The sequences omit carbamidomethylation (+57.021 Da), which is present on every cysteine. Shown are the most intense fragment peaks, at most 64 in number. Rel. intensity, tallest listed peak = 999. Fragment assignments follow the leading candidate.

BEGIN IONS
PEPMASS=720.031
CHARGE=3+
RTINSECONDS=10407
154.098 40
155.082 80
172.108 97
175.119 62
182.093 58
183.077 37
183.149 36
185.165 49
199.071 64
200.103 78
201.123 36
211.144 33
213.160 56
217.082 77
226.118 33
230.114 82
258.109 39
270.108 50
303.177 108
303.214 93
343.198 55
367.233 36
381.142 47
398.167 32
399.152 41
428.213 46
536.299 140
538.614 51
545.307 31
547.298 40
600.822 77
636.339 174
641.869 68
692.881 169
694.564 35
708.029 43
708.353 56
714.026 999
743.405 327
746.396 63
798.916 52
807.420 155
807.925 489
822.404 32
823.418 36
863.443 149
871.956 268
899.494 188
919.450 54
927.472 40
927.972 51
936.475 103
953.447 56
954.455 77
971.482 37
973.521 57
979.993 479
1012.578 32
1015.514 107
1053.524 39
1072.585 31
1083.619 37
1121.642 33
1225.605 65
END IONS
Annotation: y1 = 175.119 | y2 = 303.177 | y4 = 545.307 | y8^2 = 536.299 | y9^2 = 600.822 | y10^2 = 636.339 | y11^2 = 692.881 | y12^2 = 743.405 | y13^2 = 807.925 | y14^2 = 871.956 | y15^2 = 936.475 | y16^2 = 979.993 | y17^2 = 1015.514 | b2 = 200.103 | y13-18^2 = 798.916 | y14-17^2 = 863.443 | y15-18^2 = 927.472 | y15-17^2 = 927.972 | y16-17^2 = 971.482 | b2-18 = 182.093 | b2-17 = 183.077 | b3-17 = 270.108 | b4-18 = 398.167 | b4-17 = 399.152 | b16-18^2 = 919.450 | a2 = 172.108 | p-18^3 = 714.026 | int SE-18 = 199.071 | int SE = 217.082 | int EQ-28 = 230.114 | int EQ = 258.109
ID: QASEQETLAELRQELEQR
Assignment confidence: near certain, 99%
Mods: none | Calculated monoisotopic mass: 2157.0662 Da | Bonds covered: 13 of 17 | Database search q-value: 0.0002 | Residues the ladder does not order: L11-E14, L15-E16

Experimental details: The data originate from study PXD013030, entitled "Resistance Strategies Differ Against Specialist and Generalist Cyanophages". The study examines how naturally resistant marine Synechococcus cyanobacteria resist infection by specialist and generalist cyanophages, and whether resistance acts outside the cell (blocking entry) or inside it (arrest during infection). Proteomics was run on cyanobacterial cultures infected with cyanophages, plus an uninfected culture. The sample: organism: Synechococcus; treatment: cyanophage infection. For digestion, trypsin was used. Instrument and fragmentation method: Q Exactive, HCD.